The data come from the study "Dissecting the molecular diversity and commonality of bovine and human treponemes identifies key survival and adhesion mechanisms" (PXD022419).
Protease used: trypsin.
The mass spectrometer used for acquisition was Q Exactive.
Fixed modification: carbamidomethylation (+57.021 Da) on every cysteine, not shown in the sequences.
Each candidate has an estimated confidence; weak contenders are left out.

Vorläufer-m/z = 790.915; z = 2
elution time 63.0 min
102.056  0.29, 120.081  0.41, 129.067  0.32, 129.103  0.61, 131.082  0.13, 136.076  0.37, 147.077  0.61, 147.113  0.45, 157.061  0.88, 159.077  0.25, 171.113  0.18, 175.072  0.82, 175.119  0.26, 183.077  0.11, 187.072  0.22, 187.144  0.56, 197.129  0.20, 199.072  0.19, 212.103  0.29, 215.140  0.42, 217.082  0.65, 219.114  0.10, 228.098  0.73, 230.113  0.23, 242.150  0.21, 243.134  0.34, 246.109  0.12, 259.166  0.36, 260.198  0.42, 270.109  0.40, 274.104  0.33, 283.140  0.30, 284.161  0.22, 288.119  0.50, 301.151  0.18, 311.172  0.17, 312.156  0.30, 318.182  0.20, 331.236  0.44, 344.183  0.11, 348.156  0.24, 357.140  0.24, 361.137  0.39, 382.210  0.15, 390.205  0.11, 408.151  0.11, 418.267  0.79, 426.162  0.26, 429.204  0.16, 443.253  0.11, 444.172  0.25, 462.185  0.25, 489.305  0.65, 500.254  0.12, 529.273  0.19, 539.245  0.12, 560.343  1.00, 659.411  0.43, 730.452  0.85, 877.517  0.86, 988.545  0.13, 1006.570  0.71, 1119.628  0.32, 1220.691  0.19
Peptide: SSADTLEFAVAASALK, 0.99
Calculated mass: 1579.8094 Da
Share of listed intensity explained: 78%
Cleavages seen: 13 of 15
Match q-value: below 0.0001
Source protein: Kinase, PfkB family (FUT82_03075, A0A0B7GU92)
Order taken from the database: L6-E7
Peak annotations:
102.056  0.29 [imm(E)], 120.081  0.41 [imm(F)], 129.067  0.32 [?], 129.103  0.61 [y1-H2O], 131.082  0.13 [internal SA-CO], 136.076  0.37 [?], 147.077  0.61 [a2], 147.113  0.45 [y1], 157.061  0.88 [b2-H2O], 159.077  0.25 [internal SA], 171.113  0.18 [internal AV], 175.072  0.82 [b2], 175.119  0.26 [?], 183.077  0.11 [?], 187.072  0.22 [internal AD], 187.144  0.56 [internal TL-CO], 197.129  0.20 [internal TL-H2O], 199.072  0.19 [internal DT-H2O], 212.103  0.29 [internal AAS-H2O], 215.140  0.42 [internal TL], 217.082  0.65 [internal DT], 219.114  0.10 [internal FA], 228.098  0.73 [b3-H2O], 230.113  0.23 [internal AAS], 242.150  0.21 [internal AVA], 243.134  0.34 [internal LE], 246.109  0.12 [b3], 259.166  0.36 [?], 260.198  0.42 [y2], 270.109  0.40 [internal ADT-H2O], 274.104  0.33 [internal SAD], 283.140  0.30 [?], 284.161  0.22 [?], 288.119  0.50 [internal ADT], 301.151  0.18 [internal AASA], 311.172  0.17 [?], 312.156  0.30 [?], 318.182  0.20 [internal FAV], 331.236  0.44 [y3], 344.183  0.11 [internal TLE], 348.156  0.24 [internal EFA], 357.140  0.24 [?], 361.137  0.39 [b4], 382.210  0.15 [?], 390.205  0.11 [internal LEF], 408.151  0.11 [?], 418.267  0.79 [y4], 426.162  0.26 [?], 429.204  0.16 [?], 443.253  0.11 [?], 444.172  0.25 [b5-H2O], 462.185  0.25 [b5], 489.305  0.65 [y5], 500.254  0.12 [?], 529.273  0.19 [?], 539.245  0.12 [?], 560.343  1.00 [y6], 659.411  0.43 [y7], 730.452  0.85 [y8], 877.517  0.86 [y9], 988.545  0.13 [y10-H2O], 1006.570  0.71 [?], 1119.628  0.32 [?], 1220.691  0.19 [y12]